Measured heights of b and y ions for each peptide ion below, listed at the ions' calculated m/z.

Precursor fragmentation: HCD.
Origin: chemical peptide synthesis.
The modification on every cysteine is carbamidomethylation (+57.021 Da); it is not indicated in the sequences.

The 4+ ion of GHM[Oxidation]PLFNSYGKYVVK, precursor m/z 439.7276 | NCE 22
pic 147.113 / 6 y1
pic 173.128 / 7 y3++
pic 195.088 / 3 b2
pic 246.181 / 1 y2
pic 276.634 / 4 b5++
pic 342.123 / 15 b3
pic 350.168 / 2 b6++
pic 402.217 / 6 y10+++
pic 428.750 / 4 y7++
pic 439.176 / 17 b4
pic 472.262 / 13 y12+++
pic 472.266 / 13 y8++
pic 521.274 / 5 y13+++
pic 529.287 / 40 y9++
pic 552.260 / 13 b5
pic 602.822 / 100 y10++
pic 659.364 / 1 y11++
pic 693.429 / 5 y6
pic 699.328 / 1 b6
pic 781.408 / 1 y13++
pic 856.493 / 4 y7
pic 943.525 / 4 y8

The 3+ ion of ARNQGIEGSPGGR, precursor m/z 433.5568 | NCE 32
pic 175.119 / 7 y1
pic 193.611 / 42 y4++
pic 228.146 / 3 b2
pic 232.140 / 2 y2
pic 235.627 / 2 b4++
pic 237.127 / 3 y5++
pic 264.138 / 10 b5++
pic 289.162 / 23 y3
pic 320.680 / 1 b6++
pic 342.188 / 5 b3
pic 385.201 / 1 b7++
pic 386.215 / 74 y4
pic 413.712 / 1 b8++
pic 457.228 / 1 b9++
pic 470.247 / 10 b4
pic 473.247 / 12 y5
pic 527.268 / 100 b5
pic 530.268 / 70 y6
pic 614.313 / 1 y12++
pic 640.353 / 29 b6
pic 659.311 / 65 y7
pic 769.395 / 8 b7
pic 772.395 / 3 y8
pic 826.417 / 8 b8
pic 829.416 / 1 y9
pic 913.449 / 3 b9

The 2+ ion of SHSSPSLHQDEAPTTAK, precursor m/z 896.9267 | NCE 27
pic 218.150 / 13 y2
pic 225.098 / 94 b2
pic 312.130 / 34 b3
pic 319.198 / 20 y3
pic 399.162 / 45 b4
pic 517.298 / 68 y5
pic 583.247 / 14 b6
pic 588.335 / 34 y6
pic 696.331 / 12 b7
pic 697.849 / 36 y13++
pic 717.378 / 16 y7
pic 741.365 / 38 y14++
pic 784.881 / 100 y15++
pic 788.355 / 17 b15++
pic 823.874 / 32 b16++
pic 832.405 / 22 y8
pic 833.390 / 37 b8
pic 960.463 / 26 y9
pic 961.449 / 30 b9
pic 1076.476 / 16 b10
pic 1097.522 / 42 y10
pic 1205.518 / 17 b11
pic 1276.555 / 62 b12
pic 1394.691 / 82 y13
pic 1481.723 / 26 y14
pic 1568.755 / 33 y15

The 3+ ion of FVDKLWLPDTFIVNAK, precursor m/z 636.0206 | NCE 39
pic 147.113 / 60 y1
pic 218.150 / 58 y2
pic 247.144 / 34 b2
pic 332.193 / 100 y3
pic 362.171 / 18 b3
pic 395.218 / 10 b6++
pic 431.261 / 96 y4
pic 490.266 / 23 b4
pic 502.774 / 12 y9++
pic 544.345 / 51 y5
pic 603.350 / 52 b5
pic 691.414 / 34 y6
pic 789.429 / 41 b6
pic 792.461 / 36 y7
pic 902.513 / 24 b7
pic 907.488 / 35 y8
pic 1004.541 / 36 y9

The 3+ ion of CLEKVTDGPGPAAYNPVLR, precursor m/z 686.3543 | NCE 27
pic 175.119 / 33 y1
pic 274.122 / 29 b2
pic 484.324 / 52 y4
pic 500.782 / 73 y9++
pic 529.253 / 27 b10++
pic 577.819 / 20 y11++
pic 598.367 / 40 y5
pic 606.330 / 18 y12++
pic 613.298 / 35 b12++
pic 663.844 / 16 y13++
pic 761.430 / 100 y6
pic 832.468 / 85 y7
pic 846.403 / 18 b7
pic 885.430 / 23 b17++
pic 892.471 / 35 y17++
pic 903.505 / 44 y8
pic 1000.557 / 64 y9

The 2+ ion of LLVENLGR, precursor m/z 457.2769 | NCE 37
pic 175.119 / 48 y1
pic 227.175 / 35 b2
pic 232.140 / 9 y2
pic 326.244 / 1 b3
pic 345.224 / 8 y3
pic 459.267 / 39 y4
pic 569.329 / 1 b5
pic 588.310 / 55 y5
pic 687.378 / 100 y6
pic 800.462 / 20 y7

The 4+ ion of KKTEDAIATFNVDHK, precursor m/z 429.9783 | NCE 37
pic 129.102 / 61 b2++
pic 142.589 / 3 y2++
pic 147.113 / 22 y1
pic 257.197 / 10 b2
pic 284.172 / 100 y2
pic 306.659 / 3 y5++
pic 337.179 / 11 b6++
pic 358.245 / 3 b3
pic 393.721 / 4 b7++
pic 399.199 / 43 y3
pic 430.717 / 11 y7++
pic 487.287 / 9 b4
pic 498.267 / 40 y4
pic 602.314 / 9 b5
pic 612.310 / 60 y5
pic 673.352 / 62 b6
pic 759.378 / 29 y6
pic 786.436 / 17 b7
pic 857.473 / 14 b8
pic 860.426 / 9 y7
pic 931.463 / 7 y8
pic 958.520 / 4 b9

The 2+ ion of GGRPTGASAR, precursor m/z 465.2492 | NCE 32
pic 115.050 / 8 b2
pic 175.119 / 39 y1
pic 246.156 / 3 y2
pic 271.151 / 64 b3
pic 299.159 / 1 b7++
pic 330.177 / 40 y7++
pic 333.188 / 3 y3
pic 342.675 / 3 b8++
pic 368.204 / 1 b4
pic 378.193 / 3 b9++
pic 404.225 / 2 y4
pic 408.228 / 1 y8++
pic 436.738 / 2 y9++
pic 461.247 / 17 y5
pic 469.252 / 4 b5
pic 526.273 / 4 b6
pic 562.294 / 11 y6
pic 597.310 / 14 b7
pic 659.347 / 100 y7
pic 684.342 / 15 b8
pic 755.379 / 18 b9

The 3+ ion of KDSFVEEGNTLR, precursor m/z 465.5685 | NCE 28
pic 175.119 / 29 y1
pic 244.129 / 29 b2
pic 288.203 / 23 y2
pic 289.153 / 3 b5++
pic 331.161 / 3 b3
pic 389.251 / 30 y3
pic 478.230 / 71 b4
pic 503.294 / 32 y4
pic 560.315 / 100 y5
pic 577.298 / 67 b5
pic 689.358 / 54 y6
pic 706.341 / 49 b6
pic 818.400 / 26 y7
pic 835.383 / 5 b7

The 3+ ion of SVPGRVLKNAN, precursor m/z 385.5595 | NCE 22
pic 133.061 / 1 y1
pic 187.108 / 8 b2
pic 204.098 / 1 y2
pic 318.141 / 1 y3
pic 436.259 / 1 y8++
pic 446.236 / 1 y4
pic 484.785 / 100 y9++
pic 534.320 / 1 y10++

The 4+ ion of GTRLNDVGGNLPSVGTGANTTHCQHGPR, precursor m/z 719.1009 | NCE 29
pic 159.076 / 1 b2
pic 175.119 / 2 y1
pic 272.172 / 1 y2
pic 315.178 / 1 b3
pic 329.193 / 3 y3
pic 435.725 / 1 b9++
pic 466.252 / 3 y4
pic 492.746 / 10 b10++
pic 542.305 / 1 b5
pic 549.289 / 20 b11++
pic 592.945 / 37 y17+++
pic 594.311 / 2 y5
pic 604.273 / 3 y10++
pic 630.639 / 2 y18+++
pic 657.331 / 10 b6
pic 668.302 / 7 y12++
pic 747.337 / 29 y14++
pic 754.341 / 4 y6
pic 756.400 / 9 b7
pic 796.871 / 18 y15++
pic 813.421 / 3 b8
pic 840.387 / 18 y16++
pic 870.443 / 7 b9
pic 888.913 / 100 y17++
pic 891.400 / 4 y7
pic 945.455 / 3 y18++
pic 984.486 / 28 b10
pic 992.448 / 3 y8
pic 1030.988 / 2 y20++
pic 1059.498 / 2 y21++
pic 1097.570 / 14 b11

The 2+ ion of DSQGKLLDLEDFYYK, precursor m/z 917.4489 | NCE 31
pic 147.113 / 44 y1
pic 203.066 / 12 b2
pic 310.176 / 100 y2
pic 331.125 / 17 b3
pic 388.146 / 42 b4
pic 473.239 / 49 y3
pic 516.241 / 23 b5
pic 550.285 / 3 b10++
pic 607.799 / 20 b11++
pic 620.308 / 59 y4
pic 629.325 / 73 b6
pic 681.333 / 6 b12++
pic 723.879 / 16 y11++
pic 735.335 / 34 y5
pic 742.409 / 43 b7
pic 752.390 / 29 y12++
pic 762.864 / 2 b13++
pic 816.419 / 10 y13++
pic 857.436 / 34 b8
pic 859.935 / 40 y14++
pic 864.377 / 27 y6
pic 970.520 / 13 b9
pic 977.461 / 54 y7
pic 1092.488 / 79 y8
pic 1099.563 / 9 b10
pic 1205.573 / 95 y9
pic 1214.590 / 45 b11
pic 1318.656 / 95 y10
pic 1361.658 / 18 b12
pic 1446.751 / 11 y11
pic 1503.773 / 28 y12
pic 1524.722 / 10 b13